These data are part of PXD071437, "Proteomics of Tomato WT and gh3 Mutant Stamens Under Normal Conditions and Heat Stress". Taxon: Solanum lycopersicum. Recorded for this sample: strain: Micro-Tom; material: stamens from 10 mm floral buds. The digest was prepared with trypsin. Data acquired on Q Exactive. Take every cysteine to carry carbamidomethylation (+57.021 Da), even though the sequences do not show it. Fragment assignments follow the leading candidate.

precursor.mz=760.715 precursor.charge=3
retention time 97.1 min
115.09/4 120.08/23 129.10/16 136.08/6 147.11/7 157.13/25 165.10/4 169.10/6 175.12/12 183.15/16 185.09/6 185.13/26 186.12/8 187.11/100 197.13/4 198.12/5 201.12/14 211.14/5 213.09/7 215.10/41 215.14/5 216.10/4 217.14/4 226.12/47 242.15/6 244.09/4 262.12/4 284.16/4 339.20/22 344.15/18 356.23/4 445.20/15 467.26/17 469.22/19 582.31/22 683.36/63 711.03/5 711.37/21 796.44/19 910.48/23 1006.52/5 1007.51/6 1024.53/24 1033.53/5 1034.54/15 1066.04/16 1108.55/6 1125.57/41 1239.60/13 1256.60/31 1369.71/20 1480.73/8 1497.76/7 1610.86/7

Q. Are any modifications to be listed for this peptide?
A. None to report.

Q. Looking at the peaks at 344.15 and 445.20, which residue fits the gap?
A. Here the gap is 101.05, a match for threonine (T) with its residue mass of 101.05.

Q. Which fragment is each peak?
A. Imm-Y = 136.08, y1 = 175.12, a2 = 187.11, LT-H2O internal = 197.13, PQ-CO internal = 198.12, b2 = 215.10, LT internal = 215.14, TN internal = 216.10, PQ internal = 226.12, QL internal = 242.15, PQL internal = 339.20, b3 = 344.15, b4 = 445.20, PQLQ internal = 467.26, y3 = 469.22, y4 = 582.31, y5 = 683.36, y6 = 796.44, y7 = 910.48, b9-H2O = 1006.52, b9-NH3 = 1007.51, b9 = 1024.53, y17²⁺ = 1033.53, y9-NH3 = 1108.55, y9 = 1125.57, b11-NH3 = 1239.60, b11 = 1256.60, y11 = 1369.71, y12-NH3 = 1480.73, y12 = 1497.76, y13 = 1610.86

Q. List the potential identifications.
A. DVETPQLQIMTNNLTLMYR (confidence 98%)